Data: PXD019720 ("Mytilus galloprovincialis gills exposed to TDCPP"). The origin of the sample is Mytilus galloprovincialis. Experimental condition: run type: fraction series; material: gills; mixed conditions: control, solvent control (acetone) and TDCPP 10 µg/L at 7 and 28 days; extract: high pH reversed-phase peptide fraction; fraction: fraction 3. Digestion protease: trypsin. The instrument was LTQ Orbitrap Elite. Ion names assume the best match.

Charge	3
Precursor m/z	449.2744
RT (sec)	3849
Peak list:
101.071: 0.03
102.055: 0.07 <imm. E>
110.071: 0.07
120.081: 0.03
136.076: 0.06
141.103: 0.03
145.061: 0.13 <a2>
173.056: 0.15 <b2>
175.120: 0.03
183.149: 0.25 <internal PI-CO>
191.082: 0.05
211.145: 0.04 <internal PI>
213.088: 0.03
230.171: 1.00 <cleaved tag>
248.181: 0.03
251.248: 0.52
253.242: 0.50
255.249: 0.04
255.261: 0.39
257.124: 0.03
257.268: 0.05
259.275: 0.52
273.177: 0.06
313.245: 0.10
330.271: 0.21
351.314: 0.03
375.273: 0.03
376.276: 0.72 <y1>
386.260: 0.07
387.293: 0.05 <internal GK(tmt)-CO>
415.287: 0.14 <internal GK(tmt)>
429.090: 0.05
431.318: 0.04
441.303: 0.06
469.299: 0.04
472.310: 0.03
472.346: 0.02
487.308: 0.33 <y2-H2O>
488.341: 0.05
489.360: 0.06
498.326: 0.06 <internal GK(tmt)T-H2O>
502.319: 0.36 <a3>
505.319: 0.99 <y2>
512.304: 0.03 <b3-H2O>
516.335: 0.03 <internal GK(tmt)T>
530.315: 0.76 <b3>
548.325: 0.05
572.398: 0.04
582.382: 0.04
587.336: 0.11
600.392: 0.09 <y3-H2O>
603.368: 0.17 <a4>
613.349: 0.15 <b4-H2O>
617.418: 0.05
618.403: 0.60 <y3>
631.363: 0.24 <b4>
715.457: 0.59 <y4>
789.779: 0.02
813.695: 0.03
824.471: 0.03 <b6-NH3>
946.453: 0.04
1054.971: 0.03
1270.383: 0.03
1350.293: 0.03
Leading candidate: DGK(tmt)TPIEK(tmt)
Chance of being right: 0.99
Modifications: a TMT 6/10/11-plex tag on K3 and a TMT 6/10/11-plex tag on K8 | Molecular formula: C54[13C]8H106N12[15N]2O18 | Calculated monoisotopic mass: 1344.8019 Da | Cleavages seen: 6 of 7 | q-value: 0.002 | Observed mass: 1344.801 Da | Order taken from the database: D1-G2